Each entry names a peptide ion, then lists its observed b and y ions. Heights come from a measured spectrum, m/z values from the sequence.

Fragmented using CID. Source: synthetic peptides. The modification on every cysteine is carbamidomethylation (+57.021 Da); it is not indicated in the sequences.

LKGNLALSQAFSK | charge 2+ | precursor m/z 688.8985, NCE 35
234.1448	6	y2
242.1863	10	b2
299.1896	3	b6^2
299.2078	3	b3
381.2133	13	y3
399.2476	1	b8^2
413.2507	7	b4
426.2347	2	y8^2
452.2504	13	y4
463.2769	1	b9^2
526.3348	16	b5
568.3090	12	y11^2
572.3297	2	b11^2
580.3090	14	y5
597.3719	16	b6
615.8457	2	b12^2
632.3564	39	y12^2
667.3409	51	y6
710.4559	19	b7
780.4250	40	y7
797.4880	5	b8
851.4622	68	y8
925.5466	4	b9
964.5462	18	y9
996.5837	9	b10
1078.5891	9	y10
1135.6106	100	y11
1143.6521	17	b11
1230.6841	8	b12
1263.7056	1	y12

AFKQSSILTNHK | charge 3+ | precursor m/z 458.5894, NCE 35
147.1128	3	y1
174.1075	1	b3^2
199.6110	3	y3^2
219.1128	10	b2
250.1348	5	y4^2
281.6528	1	b5^2
284.1717	4	y2
306.6768	38	y5^2
325.1689	5	b6^2
347.2078	3	b3
363.2189	17	y6^2
381.7109	5	b7^2
398.2146	16	y3
406.7349	5	y7^2
438.2529	8	b8^2
450.2509	8	y8^2
475.2664	5	b4
488.7767	3	b9^2
499.2623	88	y4
514.2802	10	y9^2
562.2984	4	b5
578.3276	85	y10^2
612.3464	100	y5
614.3276	16	b11^2
649.3304	31	b6
651.8619	14	y11^2
725.4304	11	y6
762.4145	33	b7
812.4625	2	y7
875.4985	2	b8
899.4945	1	y8
976.5462	1	b9
1027.5531	1	y9
1090.5891	1	b10

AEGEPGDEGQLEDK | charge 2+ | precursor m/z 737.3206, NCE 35
258.1085	3	b3
262.1397	2	y2
387.1510	18	b4
391.1823	2	y3
409.6982	1	y7^2
484.2038	1	b5
495.7224	1	y9^2
504.2664	4	y4
541.2253	1	b6
544.2487	39	y10^2
608.7700	1	y11^2
632.3250	1	y5
637.2808	8	y12^2
656.2522	3	b7
689.3464	6	y6
701.8021	1	y13^2
785.2948	3	b8
818.3890	6	y7
842.3163	1	b9
933.4160	2	y8
970.3748	3	b10
990.4374	3	y9
1083.4589	3	b11
1087.4902	100	y10
1212.5015	3	b12
1216.5328	1	y11
1273.5543	4	y12
1327.5284	1	b13

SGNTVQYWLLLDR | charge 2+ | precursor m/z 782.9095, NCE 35
259.1037	2	b3
290.1459	10	y2
360.1514	6	b4
403.2299	25	y3
408.2423	1	y6^2
459.2198	11	b5
516.3140	36	y4
587.2784	5	b6
603.3375	1	y9^2
629.3981	27	y5
653.8613	1	y10^2
710.8828	2	y11^2
739.3936	1	y12^2
750.3417	9	b7
815.4774	39	y6
936.4210	6	b8
978.5407	44	y7
1049.5051	13	b9
1106.5994	100	y8
1162.5891	13	b10
1205.6677	17	y9
1275.6732	8	b11
1306.7155	5	y10
1390.7002	3	b12
1420.7583	1	y11

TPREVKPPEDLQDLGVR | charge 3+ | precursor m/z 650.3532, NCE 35
222.6501	1	y4^2
242.6293	1	b4^2
274.1874	3	y2
292.1635	2	b5^2
331.2088	3	y3
344.1928	1	y6^2
355.2088	2	b3
356.2110	3	b6^2
404.7374	12	b7^2
444.2929	63	y4
453.2638	3	b8^2
484.2514	6	b4
517.7851	12	b9^2
522.7697	1	y9^2
559.3198	9	y5
575.2986	43	b10^2
583.3198	9	b5
619.8224	100	y11^2
631.8406	29	b11^2
683.8699	6	y12^2
687.3784	16	y6
695.8699	1	b12^2
711.4148	50	b6
733.4041	6	y13^2
800.4625	39	y7
808.4676	8	b7
838.4361	3	b15^2
875.9760	8	y15^2
887.9703	11	b16^2
905.5203	3	b8
915.4894	11	y8
924.5023	6	y16^2
1034.5629	1	b9
1044.5320	2	y9
1141.5848	10	y10
1149.5898	1	b10
1238.6376	2	y11

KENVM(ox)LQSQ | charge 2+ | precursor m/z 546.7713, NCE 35
234.1084	24	y2
236.1317	1	b4^2
258.1448	4	b2
309.6494	3	b5^2
362.1670	14	y3
366.1915	4	b6^2
372.1878	7	b3
430.2207	39	b7^2
471.2562	43	b4
473.7368	43	b8^2
475.2511	25	y4
618.2916	42	b5
622.2865	24	y5
721.3549	5	y6
731.3756	49	b6
835.3978	6	y7
859.4342	100	b7
946.4662	61	b8
964.4404	1	y8

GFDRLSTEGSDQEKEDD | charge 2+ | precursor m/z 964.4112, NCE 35
320.1241	1	b3
378.1143	1	y3
453.7194	1	b8^2
476.2252	5	b4
482.2302	1	b9^2
483.1884	1	y8^2
506.2093	10	y4
576.2204	1	y10^2
583.2596	1	b11^2
589.3093	5	b5
626.7442	1	y11^2
635.2519	4	y5
647.2889	1	b12^2
670.2603	1	y12^2
676.3413	7	b6
711.8102	2	b13^2
763.3104	8	y6
775.8577	3	b14^2
777.3890	6	b7
804.8528	22	y14^2
840.3790	37	b15^2
862.3663	7	y15^2
878.3374	4	y7
897.8925	100	b16^2
906.4316	47	b8
935.9005	2	y16^2
1022.3909	15	y9
1050.4851	8	b10
1151.4335	3	y10
1165.5120	46	b11
1252.4812	4	y11
1293.5706	12	b12
1339.5132	3	y12
1422.6132	29	b13
1452.5973	2	y13
1550.7081	3	b14
1608.6984	1	y14
1679.7507	1	b15
1723.7253	1	y15

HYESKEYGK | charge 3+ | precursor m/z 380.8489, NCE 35
147.1128	6	y1
184.1024	1	y3^2
204.1343	4	y2
215.5897	2	b3^2
301.1295	15	b2
312.6712	4	y5^2
323.1532	3	b5^2
356.1872	100	y6^2
367.1976	23	y3
387.6745	1	b6^2
420.7085	8	y7^2
430.1721	27	b3
469.2061	1	b7^2
496.2402	18	y4
497.7169	14	b8^2
502.2402	23	y8^2
517.2042	11	b4
624.3351	1	y5
645.2991	4	b5
711.3672	1	y6